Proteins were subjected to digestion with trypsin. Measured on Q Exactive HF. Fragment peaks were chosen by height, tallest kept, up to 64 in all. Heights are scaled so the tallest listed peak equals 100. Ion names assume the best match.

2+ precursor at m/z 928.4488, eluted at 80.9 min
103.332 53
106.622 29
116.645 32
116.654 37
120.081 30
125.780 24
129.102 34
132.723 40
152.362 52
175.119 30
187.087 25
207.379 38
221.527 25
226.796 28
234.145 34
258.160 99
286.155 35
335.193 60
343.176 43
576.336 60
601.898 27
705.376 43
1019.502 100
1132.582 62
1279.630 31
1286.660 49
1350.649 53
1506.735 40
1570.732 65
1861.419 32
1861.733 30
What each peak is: 234.145 y2 +SK, 335.193 y3 +T, 576.336 y6 +AGI, 705.376 y7 +E, 1019.502 y10 +NAE, 1132.582 y11 +L, 1279.630 y12 +M(+15.99), 1350.649 y13 +A, 1570.732 y15 +GY, 286.155 b2 +WV, 343.176 b3 +G, 129.102 y1-H2O, 1286.660 y13-CH4SO, 1506.735 y15-CH4SO, 258.160 a2
Proposed sequence: WVGYAM(+15.99)LNAEEAGITSK
Posterior probability: 99%
Chemical formula: C82H126N20O27S; Theoretical neutral mass: 1854.8822 Da; Precursor error: +0.5 ppm; Bond coverage: 10 of 16; Neutral mass: 1854.883 Da; Order not shown by the fragments: W1-V2, N8-E10, A12-I14, S16-K17